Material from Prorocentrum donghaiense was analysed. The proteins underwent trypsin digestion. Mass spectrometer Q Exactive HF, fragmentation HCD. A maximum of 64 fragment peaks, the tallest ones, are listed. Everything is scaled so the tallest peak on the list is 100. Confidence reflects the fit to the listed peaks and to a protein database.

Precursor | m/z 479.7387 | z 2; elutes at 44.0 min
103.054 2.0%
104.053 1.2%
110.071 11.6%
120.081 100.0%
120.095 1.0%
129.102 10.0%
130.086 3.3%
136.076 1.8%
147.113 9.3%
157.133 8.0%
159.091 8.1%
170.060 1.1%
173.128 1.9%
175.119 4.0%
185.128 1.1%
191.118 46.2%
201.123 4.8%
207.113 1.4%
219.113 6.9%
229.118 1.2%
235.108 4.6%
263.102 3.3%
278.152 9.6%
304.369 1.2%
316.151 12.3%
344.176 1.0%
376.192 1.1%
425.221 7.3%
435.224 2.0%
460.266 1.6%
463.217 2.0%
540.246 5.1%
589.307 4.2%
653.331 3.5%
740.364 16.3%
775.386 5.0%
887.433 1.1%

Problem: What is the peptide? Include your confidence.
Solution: AFSLDFMK
Estimated probability: 0.99
Alternatives: -

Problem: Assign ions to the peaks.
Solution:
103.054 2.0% ?
104.053 1.2% imm. M
110.071 11.6% ?
120.081 100.0% imm. F
120.095 1.0% ?
129.102 10.0% y1-H2O
130.086 3.3% y1-NH3
136.076 1.8% ?
147.113 9.3% y1
157.133 8.0% ?
159.091 8.1% ?
170.060 1.1% ?
173.128 1.9% SL-CO internal
175.119 4.0% ?
185.128 1.1% ?
191.118 46.2% a2
201.123 4.8% SL internal
207.113 1.4% FS-CO internal
219.113 6.9% b2
229.118 1.2% LD internal
235.108 4.6% FS internal
263.102 3.3% DF internal
278.152 9.6% y2
304.369 1.2% ?
316.151 12.3% SLD internal
344.176 1.0% ?
376.192 1.1% ?
425.221 7.3% y3
435.224 2.0% ?
460.266 1.6% ?
463.217 2.0% FSLD internal
540.246 5.1% y4
589.307 4.2% ?
653.331 3.5% y5
740.364 16.3% y6
775.386 5.0% ?
887.433 1.1% y7